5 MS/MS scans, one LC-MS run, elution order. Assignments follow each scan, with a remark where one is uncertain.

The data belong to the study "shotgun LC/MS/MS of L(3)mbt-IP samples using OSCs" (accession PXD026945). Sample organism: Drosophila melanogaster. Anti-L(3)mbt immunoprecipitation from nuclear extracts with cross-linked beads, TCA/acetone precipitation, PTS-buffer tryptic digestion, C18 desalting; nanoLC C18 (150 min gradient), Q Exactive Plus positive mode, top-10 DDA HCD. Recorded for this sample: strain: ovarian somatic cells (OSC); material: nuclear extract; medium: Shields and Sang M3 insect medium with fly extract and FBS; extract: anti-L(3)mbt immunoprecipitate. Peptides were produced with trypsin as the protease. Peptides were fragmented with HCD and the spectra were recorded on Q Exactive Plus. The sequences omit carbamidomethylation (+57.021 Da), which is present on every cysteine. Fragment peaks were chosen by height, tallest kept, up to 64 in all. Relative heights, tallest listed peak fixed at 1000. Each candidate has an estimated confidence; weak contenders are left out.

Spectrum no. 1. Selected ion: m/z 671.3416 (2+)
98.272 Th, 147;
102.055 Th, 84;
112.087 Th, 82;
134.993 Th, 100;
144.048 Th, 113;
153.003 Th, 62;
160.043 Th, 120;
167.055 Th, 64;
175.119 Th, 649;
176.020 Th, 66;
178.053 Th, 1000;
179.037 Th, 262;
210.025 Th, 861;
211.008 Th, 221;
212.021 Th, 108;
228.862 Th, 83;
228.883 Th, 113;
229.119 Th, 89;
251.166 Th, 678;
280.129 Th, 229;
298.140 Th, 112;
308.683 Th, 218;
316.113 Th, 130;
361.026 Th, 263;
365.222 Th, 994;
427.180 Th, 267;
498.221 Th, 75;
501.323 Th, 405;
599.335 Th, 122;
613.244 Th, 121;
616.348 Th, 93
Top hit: unassigned

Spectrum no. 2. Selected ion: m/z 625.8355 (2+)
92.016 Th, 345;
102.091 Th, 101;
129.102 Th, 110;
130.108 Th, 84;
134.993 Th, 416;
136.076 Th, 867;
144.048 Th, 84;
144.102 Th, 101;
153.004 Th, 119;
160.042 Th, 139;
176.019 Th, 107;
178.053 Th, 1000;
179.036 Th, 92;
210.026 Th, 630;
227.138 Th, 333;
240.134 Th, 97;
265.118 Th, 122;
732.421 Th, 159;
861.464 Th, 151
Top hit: (+42.01)-ALYETVEKGAK
Confidence in the match: very likely, 90%
Monoisotopic mass: 1249.6554 Da
Bonds covered: 3 of 10
Annotation:
- 732.421: y7
- 861.464: y8
- 227.138: b2
- 129.102: y1-H2O
- 136.076: immonium Y

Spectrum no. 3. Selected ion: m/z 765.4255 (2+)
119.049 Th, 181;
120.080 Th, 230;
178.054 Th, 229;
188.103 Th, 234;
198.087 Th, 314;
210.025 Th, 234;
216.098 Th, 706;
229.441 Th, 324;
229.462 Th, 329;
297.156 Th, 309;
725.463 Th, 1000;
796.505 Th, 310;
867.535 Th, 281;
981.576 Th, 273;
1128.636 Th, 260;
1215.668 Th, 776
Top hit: NTVSFNAAPIVGLAR
Confidence in the match: near certain, 99%
Monoisotopic mass: 1528.8362 Da
Bonds covered: 7 of 14
Annotation:
- 725.463: y7
- 796.505: y8
- 867.535: y9
- 981.576: y10
- 1128.636: y11
- 1215.668: y12
- 216.098: b2
- 198.087: b2-H2O
- 297.156: b3-H2O
- 188.103: a2
- 120.080: immonium F

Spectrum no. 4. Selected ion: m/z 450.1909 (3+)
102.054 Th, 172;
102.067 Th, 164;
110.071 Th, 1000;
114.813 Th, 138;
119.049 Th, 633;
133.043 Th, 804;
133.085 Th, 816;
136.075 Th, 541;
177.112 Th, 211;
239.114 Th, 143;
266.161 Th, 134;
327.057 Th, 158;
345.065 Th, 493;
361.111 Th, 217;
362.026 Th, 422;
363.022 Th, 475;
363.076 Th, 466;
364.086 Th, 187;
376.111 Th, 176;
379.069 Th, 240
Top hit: THTGERPFECD
Confidence in the match: toss-up, 60%
Annotation:
- 239.114: b2
- 102.054: immonium E
- 110.071: immonium H
- 133.043: immonium C(cam)

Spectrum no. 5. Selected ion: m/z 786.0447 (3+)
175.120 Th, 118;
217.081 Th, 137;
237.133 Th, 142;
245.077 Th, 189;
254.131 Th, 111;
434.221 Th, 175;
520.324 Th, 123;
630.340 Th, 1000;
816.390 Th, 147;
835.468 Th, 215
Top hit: VHALVSEVFDEQADADPVQMR
Confidence in the match: very likely, 90%
Monoisotopic mass: 2355.1165 Da
Bonds covered: 7 of 20
Annotation:
- 175.120: y1
- 434.221: y3
- 630.340: y5
- 816.390: y7
- 237.133: b2
- 520.324: b5
- 835.468: b8
- 217.081: internal SE
- 245.077: internal DE